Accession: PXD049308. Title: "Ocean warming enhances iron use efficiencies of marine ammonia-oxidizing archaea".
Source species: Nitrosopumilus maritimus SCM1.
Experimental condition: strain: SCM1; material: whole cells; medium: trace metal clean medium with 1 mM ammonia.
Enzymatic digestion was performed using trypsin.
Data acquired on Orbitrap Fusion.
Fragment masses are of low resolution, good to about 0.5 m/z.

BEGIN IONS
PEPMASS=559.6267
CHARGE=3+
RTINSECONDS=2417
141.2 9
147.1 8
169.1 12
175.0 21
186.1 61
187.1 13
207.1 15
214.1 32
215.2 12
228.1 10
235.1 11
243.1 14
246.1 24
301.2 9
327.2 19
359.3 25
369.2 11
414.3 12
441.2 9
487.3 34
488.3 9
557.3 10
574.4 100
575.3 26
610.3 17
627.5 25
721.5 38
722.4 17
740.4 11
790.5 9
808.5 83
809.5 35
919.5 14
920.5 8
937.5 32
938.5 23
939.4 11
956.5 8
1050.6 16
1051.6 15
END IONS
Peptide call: NVLNGELESFSQIAR (99%)
Modified residues: none
Formula: C72H117N21O25
Calculated mass: 1675.8529 Da
Error: +3.2 ppm
Explained intensity: 78%
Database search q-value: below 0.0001
Organism: Nitrosopumilus maritimus
Precursor neutral mass: 1675.858 Da
Order taken from the database: N1-V2, G5-E6
Identified fragments:
mz,ion
175.0,y1
186.1,a2
214.1,b2
228.1,y2-H2O
246.1,y2
327.2,b3
359.3,y3
441.2,b4
487.3,y4
488.3,y4 M+1
557.3,y5-NH3
574.4,y5
575.3,y5 M+1
627.5,b6
721.5,y6
740.4,b7
808.5,y7
809.5,y7 M+1
919.5,y8-H2O
920.5,y8-H2O M+1
937.5,y8
938.5,y8 M+1
956.5,b9
1050.6,y9